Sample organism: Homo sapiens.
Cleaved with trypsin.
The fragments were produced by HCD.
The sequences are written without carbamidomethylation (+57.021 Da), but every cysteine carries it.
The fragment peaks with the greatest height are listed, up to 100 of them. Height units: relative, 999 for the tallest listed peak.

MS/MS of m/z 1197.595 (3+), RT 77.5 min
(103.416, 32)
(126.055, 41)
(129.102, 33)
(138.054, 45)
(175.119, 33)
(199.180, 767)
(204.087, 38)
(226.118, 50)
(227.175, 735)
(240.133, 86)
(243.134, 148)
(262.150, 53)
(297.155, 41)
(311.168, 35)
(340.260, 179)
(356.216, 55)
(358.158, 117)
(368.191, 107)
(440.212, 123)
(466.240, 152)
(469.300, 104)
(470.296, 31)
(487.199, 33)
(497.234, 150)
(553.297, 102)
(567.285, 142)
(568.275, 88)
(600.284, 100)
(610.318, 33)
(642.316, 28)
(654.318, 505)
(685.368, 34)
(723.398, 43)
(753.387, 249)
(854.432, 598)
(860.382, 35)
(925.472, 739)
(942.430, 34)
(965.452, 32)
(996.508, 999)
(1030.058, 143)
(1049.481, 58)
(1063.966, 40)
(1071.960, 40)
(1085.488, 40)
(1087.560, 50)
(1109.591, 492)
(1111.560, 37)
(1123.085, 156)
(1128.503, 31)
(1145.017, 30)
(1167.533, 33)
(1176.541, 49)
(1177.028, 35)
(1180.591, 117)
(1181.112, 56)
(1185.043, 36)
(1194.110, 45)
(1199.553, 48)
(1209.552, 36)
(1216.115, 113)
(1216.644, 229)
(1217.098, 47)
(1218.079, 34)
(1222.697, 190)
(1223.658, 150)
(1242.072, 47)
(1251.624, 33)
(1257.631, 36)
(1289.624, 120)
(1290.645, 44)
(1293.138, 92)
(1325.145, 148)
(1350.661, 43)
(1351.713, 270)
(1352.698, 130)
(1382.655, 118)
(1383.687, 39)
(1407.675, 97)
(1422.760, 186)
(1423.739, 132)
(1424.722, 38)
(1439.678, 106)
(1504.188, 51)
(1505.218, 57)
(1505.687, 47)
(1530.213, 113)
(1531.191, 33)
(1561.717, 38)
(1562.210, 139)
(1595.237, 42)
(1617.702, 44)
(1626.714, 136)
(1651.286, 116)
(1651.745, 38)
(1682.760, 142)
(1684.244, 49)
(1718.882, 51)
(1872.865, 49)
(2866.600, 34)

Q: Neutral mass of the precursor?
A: 3589.763 Da [(m/z − 1.00728) × 3].

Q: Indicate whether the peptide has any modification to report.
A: Yes. Present: oxidation on M10.

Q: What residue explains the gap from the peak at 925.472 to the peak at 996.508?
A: Delta = 71.036; match: alanine (A) (residue mass 71.037).

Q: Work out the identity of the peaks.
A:
y1 175.12
y2 262.15
y4 466.24
y5 567.29
y6 654.32
y7 753.39
y8 854.43
y9 925.47
y10 996.51
y11 1109.59
y12 1222.70
y13 1351.71
y14 1422.76
y18 1718.88
y21++ 1030.06
y22++ 1087.56
y23++ 1123.09
y24++ 1180.59
y25++ 1216.12
y26++ 1289.62
y27++ 1325.15
y28++ 1382.66
y29++ 1439.68
y30++ 1504.19
y31++ 1561.72
y33++ 1682.76
b2 227.18
b3 340.26
b4 469.30
b8 942.43
b17 1872.87
b18++ 965.45
b20++ 1049.48
b23++ 1185.04
y7-H2O++ 368.19
b23-NH3++ 1176.54
a2 199.18
internal AGP 226.12
internal PAA 240.13
internal LE 243.13
internal AGPA 297.16
internal PAAA 311.17
internal ILE 356.22
internal LED 358.16
internal PAAAE 440.21
internal LEDE 487.20
internal PAAAEL 553.30

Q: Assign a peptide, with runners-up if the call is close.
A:
* IILEDENDAM(ox)ADADRLAGPAAAELLAATVSTGFSR, probability 99%

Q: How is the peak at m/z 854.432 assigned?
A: The peak at m/z 854.432 is assigned to y8, which represents the last 8 residues (TVSTGFSR), charge 1+.

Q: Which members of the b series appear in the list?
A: b2, b3, b4, b8, b17, b18, b20 and b23.